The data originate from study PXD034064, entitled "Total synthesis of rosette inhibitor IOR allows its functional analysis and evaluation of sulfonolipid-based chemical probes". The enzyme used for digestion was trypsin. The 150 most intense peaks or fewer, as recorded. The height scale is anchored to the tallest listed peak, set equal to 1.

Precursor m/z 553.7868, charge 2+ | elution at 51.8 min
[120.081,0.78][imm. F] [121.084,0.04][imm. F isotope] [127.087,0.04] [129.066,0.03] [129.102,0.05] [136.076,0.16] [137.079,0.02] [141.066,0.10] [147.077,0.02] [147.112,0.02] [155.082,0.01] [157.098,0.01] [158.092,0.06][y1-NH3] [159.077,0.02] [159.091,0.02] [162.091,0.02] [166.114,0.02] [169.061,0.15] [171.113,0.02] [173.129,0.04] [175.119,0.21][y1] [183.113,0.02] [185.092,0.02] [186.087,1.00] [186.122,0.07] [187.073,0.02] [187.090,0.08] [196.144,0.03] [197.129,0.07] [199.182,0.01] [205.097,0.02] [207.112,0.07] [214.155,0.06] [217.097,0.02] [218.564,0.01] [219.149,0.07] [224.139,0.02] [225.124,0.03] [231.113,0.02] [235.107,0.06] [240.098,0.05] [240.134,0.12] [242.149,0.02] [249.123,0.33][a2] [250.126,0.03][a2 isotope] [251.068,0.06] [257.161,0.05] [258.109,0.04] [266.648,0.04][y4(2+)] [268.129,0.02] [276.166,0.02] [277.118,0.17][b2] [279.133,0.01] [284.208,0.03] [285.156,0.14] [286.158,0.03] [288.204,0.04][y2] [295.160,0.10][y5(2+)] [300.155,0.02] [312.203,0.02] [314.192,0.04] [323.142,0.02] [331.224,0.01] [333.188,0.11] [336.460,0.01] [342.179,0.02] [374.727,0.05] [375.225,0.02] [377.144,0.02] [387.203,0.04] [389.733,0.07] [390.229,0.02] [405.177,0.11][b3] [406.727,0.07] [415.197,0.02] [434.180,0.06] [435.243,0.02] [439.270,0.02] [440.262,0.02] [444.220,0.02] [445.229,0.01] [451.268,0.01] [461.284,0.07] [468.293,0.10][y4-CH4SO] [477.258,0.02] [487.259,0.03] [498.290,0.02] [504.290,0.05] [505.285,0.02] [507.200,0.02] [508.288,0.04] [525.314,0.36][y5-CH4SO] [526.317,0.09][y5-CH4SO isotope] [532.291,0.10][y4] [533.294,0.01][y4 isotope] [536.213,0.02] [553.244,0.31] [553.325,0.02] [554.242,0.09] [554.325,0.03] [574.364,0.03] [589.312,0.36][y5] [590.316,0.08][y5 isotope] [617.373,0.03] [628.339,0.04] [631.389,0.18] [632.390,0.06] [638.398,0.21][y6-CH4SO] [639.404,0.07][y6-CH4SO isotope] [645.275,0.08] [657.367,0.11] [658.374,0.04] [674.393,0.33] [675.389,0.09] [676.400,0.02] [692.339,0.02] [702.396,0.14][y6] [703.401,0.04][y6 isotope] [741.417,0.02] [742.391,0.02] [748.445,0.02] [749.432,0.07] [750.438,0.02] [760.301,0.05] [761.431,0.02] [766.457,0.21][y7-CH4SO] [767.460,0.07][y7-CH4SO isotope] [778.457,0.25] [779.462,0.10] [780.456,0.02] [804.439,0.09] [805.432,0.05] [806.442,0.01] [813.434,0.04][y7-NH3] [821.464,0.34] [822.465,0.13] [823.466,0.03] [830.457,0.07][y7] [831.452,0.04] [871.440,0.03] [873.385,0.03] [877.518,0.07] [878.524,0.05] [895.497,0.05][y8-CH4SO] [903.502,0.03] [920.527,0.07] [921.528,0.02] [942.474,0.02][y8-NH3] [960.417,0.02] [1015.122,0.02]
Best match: FEQLGPM(ox)LR
Probability: 99%
Molecular formula: C49H79N13O14S; Theoretical neutral mass: 1105.5590 Da; Intensity explained: 36%; Bonds covered: 6 of 8; Residues whose order the peaks leave open: F1-E2, P6-M7